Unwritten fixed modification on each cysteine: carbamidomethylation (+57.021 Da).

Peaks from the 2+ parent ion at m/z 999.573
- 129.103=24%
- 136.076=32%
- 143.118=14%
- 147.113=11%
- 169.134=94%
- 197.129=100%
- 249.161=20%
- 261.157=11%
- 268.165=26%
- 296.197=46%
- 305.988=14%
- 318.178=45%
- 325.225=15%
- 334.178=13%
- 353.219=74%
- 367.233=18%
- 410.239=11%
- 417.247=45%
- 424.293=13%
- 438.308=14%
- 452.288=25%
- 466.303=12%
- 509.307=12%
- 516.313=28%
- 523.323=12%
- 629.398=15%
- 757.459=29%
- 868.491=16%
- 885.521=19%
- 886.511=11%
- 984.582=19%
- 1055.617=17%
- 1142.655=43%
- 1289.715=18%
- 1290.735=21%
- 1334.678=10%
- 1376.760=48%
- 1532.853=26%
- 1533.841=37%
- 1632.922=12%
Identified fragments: 129.103 = y1-H2O, 143.118 = a2, 147.113 = y1, 169.134 = int. PV-CO, 197.129 = int. PV, 261.157 = y2, 268.165 = b3, 296.197 = int. PVV, 318.178 = y3, 334.178 = int. VSF, 353.219 = int. PVVG, 367.233 = b4, 417.247 = y4, 438.308 = a5, 452.288 = int. PVVGV, 466.303 = b5, 516.313 = y5, 523.323 = b6, 629.398 = y6, 757.459 = y8, 868.491 = y9-NH3, 885.521 = y9, 984.582 = y10, 1055.617 = y11, 1142.655 = y12, 1289.715 = y13, 1376.760 = y14, 1532.853 = y16
Suggested sequence: GIPVVGVSFSAVQGALVVGNK
How sure: firm
Also possible: none found
Mods: none; Chemical formula: C91H152N24O26; Explained intensity: 80%; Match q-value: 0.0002; From protein: D-proline reductase proprotein prdA (prdA, Q17ZY9); Position in protein: 509-529; Taxon: Clostridioides difficile

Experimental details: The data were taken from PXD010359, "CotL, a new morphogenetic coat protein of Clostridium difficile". Sampled organism(s): Clostridioides difficile 630. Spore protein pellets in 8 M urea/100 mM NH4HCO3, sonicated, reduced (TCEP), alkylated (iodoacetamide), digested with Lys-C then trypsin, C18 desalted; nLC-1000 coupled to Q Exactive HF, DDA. Conditions of this sample: strain: 630; material: spores; extract: total spore proteins, urea 8 M. Digestion of the proteins employed trypsin. Fragmentation by HCD; spectra measured on Q Exactive HF.